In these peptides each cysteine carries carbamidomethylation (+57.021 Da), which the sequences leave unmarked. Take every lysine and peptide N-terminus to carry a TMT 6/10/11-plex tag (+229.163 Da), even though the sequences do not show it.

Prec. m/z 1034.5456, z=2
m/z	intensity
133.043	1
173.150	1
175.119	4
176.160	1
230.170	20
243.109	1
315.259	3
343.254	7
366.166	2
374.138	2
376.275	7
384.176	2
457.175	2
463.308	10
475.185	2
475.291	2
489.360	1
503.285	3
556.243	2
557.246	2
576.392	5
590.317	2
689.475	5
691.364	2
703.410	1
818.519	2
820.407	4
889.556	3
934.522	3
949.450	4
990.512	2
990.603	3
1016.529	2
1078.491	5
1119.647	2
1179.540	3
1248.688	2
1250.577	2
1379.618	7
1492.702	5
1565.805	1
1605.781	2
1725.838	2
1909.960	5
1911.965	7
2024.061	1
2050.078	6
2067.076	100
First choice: LCSTEEETAELLSK
Probability: 99%
Chemical formula: C82[13C]8H152N18[15N]2O32S
Monoisotopic mass: 2067.0811 Da
Precursor mass error: -2.2 ppm
Explained intensity: 43%
Cleavages seen: 13 of 13
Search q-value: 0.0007
From protein: Inositol polyphosphate 1-phosphatase (INPP1, P49441)
Location: 96-109
Peak assignments:
Imm-C(cam) 133.043
tag ion 230.170
a1 315.259
b1 343.254
y1 376.275
y2 463.308
a2 475.291
b2 503.285
y3 576.392
b3 590.317
y4 689.475
b4 691.364
y5 818.519
b5 820.407
y6 889.556
b6 949.450
y7 990.603
b7 1078.491
y8 1119.647
b8 1179.540
y9 1248.688
b9 1250.577
b10 1379.618
b11 1492.702
y12 1565.805
b12 1605.781
y13 1725.838

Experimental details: The sample material stems from Homo sapiens. The sample: material: esophageal biopsy; multiplexed: Barrett's esophagus, paired adjacent normal and non-Barrett's control biopsies. Proteolysis: trypsin. The data come from Q Exactive HF-X. The software merged each recognised isotope cluster into one peak at charge 1.